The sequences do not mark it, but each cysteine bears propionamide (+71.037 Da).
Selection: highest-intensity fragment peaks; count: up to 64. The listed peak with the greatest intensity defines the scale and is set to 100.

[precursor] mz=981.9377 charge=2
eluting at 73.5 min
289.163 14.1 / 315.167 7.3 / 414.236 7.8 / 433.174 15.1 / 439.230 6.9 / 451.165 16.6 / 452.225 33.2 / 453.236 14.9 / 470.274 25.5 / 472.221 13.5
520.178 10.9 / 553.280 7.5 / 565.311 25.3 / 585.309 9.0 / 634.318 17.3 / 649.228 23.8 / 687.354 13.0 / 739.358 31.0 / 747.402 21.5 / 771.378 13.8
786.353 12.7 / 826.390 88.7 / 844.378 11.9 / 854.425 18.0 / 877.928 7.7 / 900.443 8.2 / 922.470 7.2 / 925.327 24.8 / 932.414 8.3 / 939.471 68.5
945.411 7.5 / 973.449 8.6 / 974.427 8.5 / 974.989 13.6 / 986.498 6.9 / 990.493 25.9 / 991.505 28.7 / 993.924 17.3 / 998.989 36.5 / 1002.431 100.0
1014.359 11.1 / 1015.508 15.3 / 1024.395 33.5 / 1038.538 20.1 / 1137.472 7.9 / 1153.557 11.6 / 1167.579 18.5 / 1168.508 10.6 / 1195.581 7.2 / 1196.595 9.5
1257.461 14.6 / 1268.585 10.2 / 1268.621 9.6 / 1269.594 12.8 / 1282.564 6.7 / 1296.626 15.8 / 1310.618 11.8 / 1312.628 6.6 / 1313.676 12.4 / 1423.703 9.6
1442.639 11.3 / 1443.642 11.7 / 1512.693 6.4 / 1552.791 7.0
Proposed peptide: FECSEEEVLSCLYNR (99%)
Modified residues: only the fixed ones
Elemental formula: C83H127N21O30S2
Precursor error: +5.6 ppm
Explained intensity: 38%
Cleavages seen: 10 of 14
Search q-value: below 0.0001
Neutral mass: 1961.861 Da
Order not fixed by the main ion series: F1-C3, S4-E5, N14-R15
Interpreted peaks: y6 826.390, y7 939.471, b8 1024.395, y3 452.225, y5 739.358, y4 565.311, b7 925.327, b5-H2O 649.228, y8 1038.538, y9 1167.579, b3 451.165, y10 1296.626, y2 289.163, b9 1137.472, y12 1512.693

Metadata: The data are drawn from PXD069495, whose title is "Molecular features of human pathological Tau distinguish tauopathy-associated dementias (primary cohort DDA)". Species sampled: Homo sapiens. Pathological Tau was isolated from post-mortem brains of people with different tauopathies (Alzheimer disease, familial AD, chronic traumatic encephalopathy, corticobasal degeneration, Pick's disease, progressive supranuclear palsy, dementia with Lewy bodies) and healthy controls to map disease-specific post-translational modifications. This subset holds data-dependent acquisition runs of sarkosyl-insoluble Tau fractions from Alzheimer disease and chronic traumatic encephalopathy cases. Enzymatic digestion was performed using trypsin. What were the spectra measured on? timsTOF Pro.